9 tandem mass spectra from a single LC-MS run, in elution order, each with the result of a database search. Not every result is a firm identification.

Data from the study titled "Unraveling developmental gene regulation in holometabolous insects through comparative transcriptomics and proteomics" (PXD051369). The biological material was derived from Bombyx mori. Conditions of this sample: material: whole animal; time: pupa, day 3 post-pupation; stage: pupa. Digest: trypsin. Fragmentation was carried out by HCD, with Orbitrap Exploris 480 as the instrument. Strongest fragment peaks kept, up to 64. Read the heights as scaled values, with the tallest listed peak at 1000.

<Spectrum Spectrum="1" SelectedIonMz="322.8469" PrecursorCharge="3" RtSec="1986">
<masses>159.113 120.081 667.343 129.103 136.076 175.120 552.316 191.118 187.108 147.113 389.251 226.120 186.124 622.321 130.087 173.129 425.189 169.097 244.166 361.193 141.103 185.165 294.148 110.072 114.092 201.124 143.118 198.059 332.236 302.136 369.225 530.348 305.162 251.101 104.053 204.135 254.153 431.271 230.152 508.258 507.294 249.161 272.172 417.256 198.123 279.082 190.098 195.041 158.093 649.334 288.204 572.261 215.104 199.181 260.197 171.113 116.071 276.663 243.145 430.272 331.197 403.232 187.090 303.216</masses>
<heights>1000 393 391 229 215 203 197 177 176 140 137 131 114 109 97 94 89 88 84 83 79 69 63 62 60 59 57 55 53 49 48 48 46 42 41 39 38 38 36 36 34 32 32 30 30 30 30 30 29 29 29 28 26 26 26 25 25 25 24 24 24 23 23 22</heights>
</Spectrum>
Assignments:
ion	m/z
y1-H2O	129.10
y1-NH3	130.09
imm Y	136.08
y1	147.11
a2	173.13
b2	201.12
y4^2	276.66
internal SVD	302.14
y3	389.25
y4	552.32
y5-H2O	649.33
y5	667.34
Best candidate: LSVDYGK[Carbamidomethyl]K
Probability: 70%

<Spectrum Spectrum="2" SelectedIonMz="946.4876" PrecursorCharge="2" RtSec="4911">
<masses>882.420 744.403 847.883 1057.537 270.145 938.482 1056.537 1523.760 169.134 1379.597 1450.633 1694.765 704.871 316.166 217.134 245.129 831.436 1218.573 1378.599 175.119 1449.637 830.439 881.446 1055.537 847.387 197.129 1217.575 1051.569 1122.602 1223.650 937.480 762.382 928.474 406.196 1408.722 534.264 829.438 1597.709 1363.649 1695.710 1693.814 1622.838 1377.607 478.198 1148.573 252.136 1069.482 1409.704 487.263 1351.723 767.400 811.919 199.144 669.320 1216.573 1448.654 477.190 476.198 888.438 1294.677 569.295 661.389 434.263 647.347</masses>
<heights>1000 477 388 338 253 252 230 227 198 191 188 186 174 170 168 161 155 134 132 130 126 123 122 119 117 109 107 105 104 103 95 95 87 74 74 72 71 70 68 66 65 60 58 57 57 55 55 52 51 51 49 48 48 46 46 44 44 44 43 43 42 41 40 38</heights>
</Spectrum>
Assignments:
ion	m/z
y1	175.12
y2-NH3	245.13
y6	534.26
y7	647.35
b7	669.32
y16^2	704.87
y8	744.40
y9	881.45
precursor-H2O^2	937.48
y10	938.48
y11	1051.57
y12	1122.60
b12	1148.57
y13	1223.65
y14	1294.68
y15	1351.72
y16	1408.72
Best candidate: [Carbamyl]-LNVNGGATALGHPLGASGSR
Probability: 80%

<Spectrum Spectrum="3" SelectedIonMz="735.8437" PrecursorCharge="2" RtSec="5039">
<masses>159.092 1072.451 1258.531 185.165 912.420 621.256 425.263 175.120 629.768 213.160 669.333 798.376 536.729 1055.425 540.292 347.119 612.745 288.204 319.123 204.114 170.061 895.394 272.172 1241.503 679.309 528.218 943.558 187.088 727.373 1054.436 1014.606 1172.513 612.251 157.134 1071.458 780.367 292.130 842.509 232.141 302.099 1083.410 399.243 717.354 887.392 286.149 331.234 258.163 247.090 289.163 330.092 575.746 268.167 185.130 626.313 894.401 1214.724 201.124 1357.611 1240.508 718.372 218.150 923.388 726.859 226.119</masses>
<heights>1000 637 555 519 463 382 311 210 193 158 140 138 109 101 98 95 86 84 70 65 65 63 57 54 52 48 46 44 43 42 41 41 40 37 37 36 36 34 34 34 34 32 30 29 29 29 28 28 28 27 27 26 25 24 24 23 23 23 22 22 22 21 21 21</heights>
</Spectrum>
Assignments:
ion	m/z
imm W	159.09
y1	175.12
a2	185.17
b2	213.16
y2	288.20
internal WC[Carbamidomethyl]-CO	319.12
internal WC[Carbamidomethyl]	347.12
b3	399.24
y3	425.26
y8-NH3^2	528.22
y8^2	536.73
y4	540.29
y9-NH3^2	621.26
y9^2	629.77
y5	669.33
y10^2	679.31
y6-H2O	780.37
y6	798.38
y7-NH3	895.39
y7	912.42
y8-H2O	1054.44
y8-NH3	1055.43
y8	1072.45
y9-NH3	1241.50
y9	1258.53
y10	1357.61
Best candidate: LVWC[Carbamidomethyl]NEEDHLR
Probability: 99%
Calculated monoisotopic mass: 1469.6721 Da
Matched intensity: 81%
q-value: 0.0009
Stretches of unproven order: none

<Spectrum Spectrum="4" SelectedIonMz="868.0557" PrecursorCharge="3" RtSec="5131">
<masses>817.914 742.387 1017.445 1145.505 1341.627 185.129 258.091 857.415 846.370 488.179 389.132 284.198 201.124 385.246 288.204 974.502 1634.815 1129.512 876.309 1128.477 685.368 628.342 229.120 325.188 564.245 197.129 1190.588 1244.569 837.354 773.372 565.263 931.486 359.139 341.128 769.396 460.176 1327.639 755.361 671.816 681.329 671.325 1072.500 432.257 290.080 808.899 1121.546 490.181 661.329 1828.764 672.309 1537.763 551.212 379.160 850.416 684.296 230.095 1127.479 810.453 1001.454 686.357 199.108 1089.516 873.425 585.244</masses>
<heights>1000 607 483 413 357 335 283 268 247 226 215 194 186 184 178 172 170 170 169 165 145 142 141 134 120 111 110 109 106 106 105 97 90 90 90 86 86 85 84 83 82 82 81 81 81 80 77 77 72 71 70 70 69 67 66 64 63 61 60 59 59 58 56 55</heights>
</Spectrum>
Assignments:
ion	m/z
b2	185.13
internal PV	197.13
internal TP	199.11
internal VT	201.12
internal PC[Carbamidomethyl]-CO	230.10
internal PC[Carbamidomethyl]	258.09
b3	284.20
y2	288.20
internal C[Carbamidomethyl]E	290.08
internal PVQ	325.19
internal TPC[Carbamidomethyl]-H2O	341.13
internal TPC[Carbamidomethyl]	359.14
b4	385.25
internal PC[Carbamidomethyl]M	389.13
internal PTC[Carbamidomethyl]E	488.18
internal TPC[Carbamidomethyl]M	490.18
y10-H2O^2	564.25
y5	628.34
y6	685.37
y7	742.39
b7-H2O	755.36
b7	773.37
y8	857.42
y9	1017.45
y10-NH3	1128.48
y10	1145.51
y11	1244.57
y12	1341.63
Best candidate: ALVTPC[Carbamidomethyl]MPTC[Carbamidomethyl]EPVQC[Carbamidomethyl]DGGPNELR via the M+1 peak
Probability: 99%
Calculated monoisotopic mass: 2600.1492 Da
Matched intensity: 56%
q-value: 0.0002
Protein's organism: Bombyx mori
Stretches of unproven order: A1-L2, P5-M7, P8-E11, P19-E21, L22-R23

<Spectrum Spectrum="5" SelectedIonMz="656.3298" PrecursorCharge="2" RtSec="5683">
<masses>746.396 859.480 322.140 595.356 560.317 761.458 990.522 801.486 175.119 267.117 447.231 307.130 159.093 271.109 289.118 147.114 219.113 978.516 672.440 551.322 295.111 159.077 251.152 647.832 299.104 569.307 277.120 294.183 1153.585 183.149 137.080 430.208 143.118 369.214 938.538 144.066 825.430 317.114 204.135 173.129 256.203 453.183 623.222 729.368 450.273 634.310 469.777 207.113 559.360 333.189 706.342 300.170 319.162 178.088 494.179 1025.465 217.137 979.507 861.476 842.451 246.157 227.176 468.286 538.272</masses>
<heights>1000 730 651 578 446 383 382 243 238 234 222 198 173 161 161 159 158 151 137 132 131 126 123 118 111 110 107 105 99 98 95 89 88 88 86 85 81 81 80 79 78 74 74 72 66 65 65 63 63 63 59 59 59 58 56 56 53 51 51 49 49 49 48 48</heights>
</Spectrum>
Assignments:
ion	m/z
b2	159.08
imm W	159.09
y1	175.12
y2	246.16
internal YM-CO	267.12
internal YM	295.11
internal LW	300.17
b3	322.14
y3	333.19
y4-NH3	430.21
y4	447.23
b4	453.18
y5	560.32
y6-NH3	729.37
y6	746.40
y7-NH3	842.45
y7	859.48
y8	990.52
y9	1153.59
Best candidate: SAYMLWLNSAR
Probability: 99%
Calculated monoisotopic mass: 1310.6441 Da
Matched intensity: 49%
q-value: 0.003
Protein's organism: Bombyx mori
Stretches of unproven order: S1-A2

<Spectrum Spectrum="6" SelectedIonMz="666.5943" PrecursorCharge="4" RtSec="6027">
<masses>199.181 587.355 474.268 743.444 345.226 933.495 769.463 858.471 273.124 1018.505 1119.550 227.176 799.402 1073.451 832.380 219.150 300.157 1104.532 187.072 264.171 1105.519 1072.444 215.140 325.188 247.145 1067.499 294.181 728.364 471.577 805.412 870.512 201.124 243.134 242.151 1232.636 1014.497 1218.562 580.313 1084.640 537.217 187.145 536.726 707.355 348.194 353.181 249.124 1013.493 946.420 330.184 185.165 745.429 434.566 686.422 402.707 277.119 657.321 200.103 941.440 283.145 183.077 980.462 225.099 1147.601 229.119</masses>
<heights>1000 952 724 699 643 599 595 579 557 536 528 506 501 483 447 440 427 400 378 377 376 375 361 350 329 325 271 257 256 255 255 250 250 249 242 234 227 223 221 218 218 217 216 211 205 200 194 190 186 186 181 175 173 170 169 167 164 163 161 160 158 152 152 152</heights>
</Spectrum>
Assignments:
ion	m/z
b2-NH3	183.08
b2	200.10
internal AGL	242.15
y5^2	294.18
internal LEG	300.16
y3	345.23
b4-NH3	353.18
b8-H2O^2	402.71
y4	474.27
b6-H2O	580.31
y5	587.36
y6	686.42
b13-NH3^2	707.36
y7	743.44
y8	858.47
b18-NH3^2	980.46
y9	1018.51
y10	1119.55
b11-H2O	1147.60
y11	1232.64
Best candidate: QAGLIDSHLVMHQLTC[Carbamidomethyl]N[Deamidated]GVLEGIR via the M+1 peak
Probability: 90%
Calculated monoisotopic mass: 2661.3367 Da
Matched intensity: 35%
Stretches of unproven order: Q1-A2, G3-Q13, G22-R24

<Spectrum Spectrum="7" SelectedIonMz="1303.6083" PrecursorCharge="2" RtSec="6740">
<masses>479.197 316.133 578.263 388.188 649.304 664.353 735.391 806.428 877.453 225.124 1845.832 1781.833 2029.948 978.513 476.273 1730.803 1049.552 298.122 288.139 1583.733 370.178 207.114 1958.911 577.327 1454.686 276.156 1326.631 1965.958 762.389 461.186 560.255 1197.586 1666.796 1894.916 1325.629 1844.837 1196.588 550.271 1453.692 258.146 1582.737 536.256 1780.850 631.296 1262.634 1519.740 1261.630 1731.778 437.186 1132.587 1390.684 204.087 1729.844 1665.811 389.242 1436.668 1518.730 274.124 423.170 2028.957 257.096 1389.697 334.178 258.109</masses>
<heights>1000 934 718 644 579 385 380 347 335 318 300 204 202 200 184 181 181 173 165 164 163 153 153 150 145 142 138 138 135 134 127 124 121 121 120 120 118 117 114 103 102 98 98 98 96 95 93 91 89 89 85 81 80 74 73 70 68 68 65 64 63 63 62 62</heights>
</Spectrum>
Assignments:
ion	m/z
internal EQ	258.11
y2-H2O	258.15
y2	276.16
a2	288.14
b2-H2O	298.12
b2	316.13
internal YVA	334.18
y3	389.24
internal C[Carbamidomethyl]YV	423.17
b3-H2O	461.19
y4	476.27
b3	479.20
a4	550.27
b4-H2O	560.26
y5	577.33
b4	578.26
b5-H2O	631.30
b5	649.30
y6	664.35
y7	735.39
b6	762.39
y8	806.43
y10	978.51
y11	1049.55
y12-CH4SO	1132.59
y12	1196.59
y12 isotope	1197.59
y13-CH4SO	1261.63
y13-CH4SO isotope	1262.63
y13	1325.63
y13 isotope	1326.63
y14-CH4SO	1389.70
y14-NH3	1436.67
y14	1453.69
y14 isotope	1454.69
y15-CH4SO	1518.73
y15-CH4SO isotope	1519.74
y15	1582.74
y15 isotope	1583.73
y16-CH4SO	1665.81
y17	1844.84
y19	2028.96
Best candidate: [Acetyl]-LC[Carbamidomethyl]YVALDFEQEM[Oxidation]ATAAASTSLEK
Probability: 90%
Calculated monoisotopic mass: 2605.1928 Da
Matched intensity: 69%
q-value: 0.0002
Protein's organism: Bombyx mori
Stretches of unproven order: L1-C2, D7-F8, T14-A15, E22-K23

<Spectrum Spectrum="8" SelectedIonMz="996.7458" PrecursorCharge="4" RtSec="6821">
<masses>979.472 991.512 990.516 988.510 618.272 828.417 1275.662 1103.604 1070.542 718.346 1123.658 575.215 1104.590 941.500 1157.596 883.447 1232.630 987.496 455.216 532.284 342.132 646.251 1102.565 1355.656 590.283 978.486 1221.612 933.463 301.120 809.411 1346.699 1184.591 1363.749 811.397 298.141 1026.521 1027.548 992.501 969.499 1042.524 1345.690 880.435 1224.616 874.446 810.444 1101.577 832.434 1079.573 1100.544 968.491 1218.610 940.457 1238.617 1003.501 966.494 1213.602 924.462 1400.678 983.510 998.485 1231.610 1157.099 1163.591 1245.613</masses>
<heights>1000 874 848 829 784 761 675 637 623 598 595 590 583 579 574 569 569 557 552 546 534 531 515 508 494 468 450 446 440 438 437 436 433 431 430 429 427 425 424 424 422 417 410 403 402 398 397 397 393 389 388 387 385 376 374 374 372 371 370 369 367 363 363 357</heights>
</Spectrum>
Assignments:
ion	m/z
a5	590.28
b5	618.27
b7	828.42
y8	883.45
b8	941.50
y18^2	1026.52
b9	1070.54
y20^2	1157.10
y20^2 isotope	1157.60
y21^2	1221.61
y24^2	1400.68
Best candidate: YPDELPIIEIDNEENFDNIVDKEELLTHLAEQGK via the M+1 peak
Probability: 85%
Calculated monoisotopic mass: 3981.9371 Da
Matched intensity: 19%
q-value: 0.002
Protein's organism: Bombyx mori
Stretches of unproven order: Y1-L5, P6-I7, D11-E13, N15-F16, D17-L26, T27-K34

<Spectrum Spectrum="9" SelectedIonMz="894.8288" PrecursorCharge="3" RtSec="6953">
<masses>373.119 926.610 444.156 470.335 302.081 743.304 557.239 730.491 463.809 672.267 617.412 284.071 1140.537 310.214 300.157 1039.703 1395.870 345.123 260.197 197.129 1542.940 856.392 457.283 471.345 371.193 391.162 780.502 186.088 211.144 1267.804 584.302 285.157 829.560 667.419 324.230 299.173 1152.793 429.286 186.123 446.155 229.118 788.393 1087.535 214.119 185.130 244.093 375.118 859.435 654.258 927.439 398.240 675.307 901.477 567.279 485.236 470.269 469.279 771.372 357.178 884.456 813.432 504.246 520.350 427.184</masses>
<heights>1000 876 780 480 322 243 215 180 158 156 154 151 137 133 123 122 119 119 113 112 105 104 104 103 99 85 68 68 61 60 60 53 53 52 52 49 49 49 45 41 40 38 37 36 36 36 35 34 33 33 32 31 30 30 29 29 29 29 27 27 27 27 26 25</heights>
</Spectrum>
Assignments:
ion	m/z
internal AL	185.13
internal AN	186.09
internal NV-CO	186.12
internal PV	197.13
internal LP	211.14
internal NV	214.12
internal LD	229.12
internal GAD	244.09
y2	260.20
b3-H2O	284.07
internal ANV	285.16
internal LAN	299.17
internal ALD	300.16
b3	302.08
internal LPV	310.21
internal LLP	324.23
a4	345.12
internal GADL	357.18
internal AALD	371.19
b4	373.12
internal FGAD	391.16
internal LANV	398.24
b5	444.16
internal PVLF	457.28
y8^2	463.81
y4	470.34
y9^2	520.35
b6	557.24
y5	617.41
b7-H2O	654.26
internal PVLFPI	667.42
b7	672.27
y6	730.49
b8	743.30
y7	829.56
b9	856.39
y8	926.61
b10	927.44
y9	1039.70
b12	1140.54
y10	1152.79
y11	1267.80
y13	1395.87
y14	1542.94
Best candidate: C[Pyro-carbamidomethyl]SAAALDALANVFGADLLPVLFPILK
Probability: 70%